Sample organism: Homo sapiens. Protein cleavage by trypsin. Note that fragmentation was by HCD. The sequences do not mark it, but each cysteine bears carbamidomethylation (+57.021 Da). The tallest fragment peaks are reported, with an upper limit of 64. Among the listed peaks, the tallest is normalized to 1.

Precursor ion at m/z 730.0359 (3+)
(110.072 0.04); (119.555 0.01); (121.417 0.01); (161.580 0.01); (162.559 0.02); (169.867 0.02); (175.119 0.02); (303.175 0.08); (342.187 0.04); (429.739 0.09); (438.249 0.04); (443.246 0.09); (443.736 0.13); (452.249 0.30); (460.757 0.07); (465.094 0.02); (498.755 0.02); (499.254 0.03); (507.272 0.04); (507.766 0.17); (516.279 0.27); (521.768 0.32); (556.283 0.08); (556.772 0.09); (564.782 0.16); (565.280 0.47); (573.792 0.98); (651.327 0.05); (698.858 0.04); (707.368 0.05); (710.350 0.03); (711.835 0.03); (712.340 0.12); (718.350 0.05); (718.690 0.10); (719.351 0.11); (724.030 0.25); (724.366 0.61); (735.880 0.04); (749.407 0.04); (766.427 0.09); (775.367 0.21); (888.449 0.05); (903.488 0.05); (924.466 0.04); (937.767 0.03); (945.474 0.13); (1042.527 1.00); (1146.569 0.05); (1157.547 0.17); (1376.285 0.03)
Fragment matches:
- y1, 175.119
- y3, 303.175
- y7, 718.350
- y8, 775.367
- y9, 888.449
- y10, 945.474
- y11, 1042.527
- y11++, 521.768
- y12, 1157.547
- y14++, 711.835
- b3, 342.187
- b7, 766.427
- b8, 903.488
- b8++, 452.249
- b9++, 516.279
- b10, 1146.569
- b10++, 573.792
- b13++, 707.368
- b14++, 735.880
- b7-NH3, 749.407
- b8-H2O++, 443.246
- b8-NH3++, 443.736
- b9-H2O++, 507.272
- b9-NH3++, 507.766
- b10-H2O++, 564.782
- b10-NH3++, 565.280
- b13-NH3++, 698.858
- prec-H2O+++, 724.030
- prec-NH3+++, 724.366
- Imm-H, 110.072
Best hit: QGRPKAQHQDPGLGGTQEGAR
P(correct): 0.99
Mods: none | Chemical formula: C89H146N34O31 | Mass error: -1.6 ppm | Intensity explained: 85% | Cleavages seen: 11 of 20 | Protein: DnaJ homolog subfamily B member 2 (DNAJB2, P25686) | Taxon: Homo sapiens | Measured neutral mass: 2187.086 Da | Order taken from the database: Q1-R3, P4-Q7, G15-E18, G19-A20